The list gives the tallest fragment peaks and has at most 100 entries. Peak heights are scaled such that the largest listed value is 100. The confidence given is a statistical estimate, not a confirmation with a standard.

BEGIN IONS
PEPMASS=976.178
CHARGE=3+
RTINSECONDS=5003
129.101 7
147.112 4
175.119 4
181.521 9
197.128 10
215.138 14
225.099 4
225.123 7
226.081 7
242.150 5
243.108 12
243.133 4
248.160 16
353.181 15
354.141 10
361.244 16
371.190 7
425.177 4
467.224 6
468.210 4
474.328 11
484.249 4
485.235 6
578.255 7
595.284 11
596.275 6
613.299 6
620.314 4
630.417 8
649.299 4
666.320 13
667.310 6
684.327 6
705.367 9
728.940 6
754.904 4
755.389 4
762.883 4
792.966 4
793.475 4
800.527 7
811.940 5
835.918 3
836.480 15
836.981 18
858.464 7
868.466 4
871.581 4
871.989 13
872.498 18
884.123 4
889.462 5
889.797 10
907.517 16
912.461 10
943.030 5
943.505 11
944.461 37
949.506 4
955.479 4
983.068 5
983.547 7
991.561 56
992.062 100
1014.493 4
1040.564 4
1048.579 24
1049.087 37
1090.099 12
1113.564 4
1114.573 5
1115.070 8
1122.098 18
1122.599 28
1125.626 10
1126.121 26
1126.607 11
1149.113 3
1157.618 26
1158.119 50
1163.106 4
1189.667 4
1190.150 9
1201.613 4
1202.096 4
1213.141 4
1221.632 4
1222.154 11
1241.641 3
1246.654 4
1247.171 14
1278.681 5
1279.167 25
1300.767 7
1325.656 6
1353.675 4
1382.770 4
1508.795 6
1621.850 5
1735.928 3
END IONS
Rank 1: ELQNQAM[+15.9949]NPAAASQRPNFAAGLGVILTK - 0.99
Molecular formula: C126H208N38O40S; Calculated monoisotopic mass: 2925.5131 Da; Matched intensity: 67%; Bonds covered: 20 of 27; Source protein: Rhoptry kinase family protein ROP26 (Incomplete catalytic triad) (ROP26, A0A125YSW0); Residues: 22-49; Observed mass: 2925.512 Da
Peak assignments: 129.101: y1-H2O, 147.112: y1, 215.138: a2, 225.123: b2-H2O, 242.150: internal AGL, 243.133: b2, 248.160: y2, 353.181: b3-H2O, 361.244: y3, 371.190: b3, 467.224: b4-H2O, 468.210: b4-NH3, 474.328: y4, 484.249: internal LQNQ, 485.235: b4, 595.284: b5-H2O, 596.275: b5-NH3, 613.299: b5, 630.417: y6, 666.320: b6-H2O, 667.310: b6-NH3, 684.327: b6, 728.940: y14++, 792.966: y15++, 793.475: y15++ isotope, 800.527: y8, 836.480: y16++, 836.981: y16++ isotope, 871.989: y17++, 872.498: y17++ isotope, 907.517: y18++, 943.030: y19++, 983.068: y20-NH3++, 991.561: y20++, 992.062: y20++ isotope, 1048.579: y21++, 1049.087: y21++ isotope, 1090.099: y22-CH4SO++, 1122.098: y22++, 1122.599: y22++ isotope, 1125.626: y23-CH4SO++, 1126.121: y23-CH4SO++ isotope, 1149.113: y23-NH3++, 1157.618: y23++, 1158.119: y23++ isotope, 1213.141: y24-NH3++, 1221.632: y24++, 1278.681: y25++, 1300.767: y13

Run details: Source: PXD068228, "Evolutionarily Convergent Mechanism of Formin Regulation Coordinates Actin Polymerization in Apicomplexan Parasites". Sample organism: Toxoplasma gondii ME49. Recorded for this sample: strain: ME49; extract: in-gel tryptic digest. Proteins were subjected to digestion with trypsin. Spectra were acquired on Orbitrap Eclipse.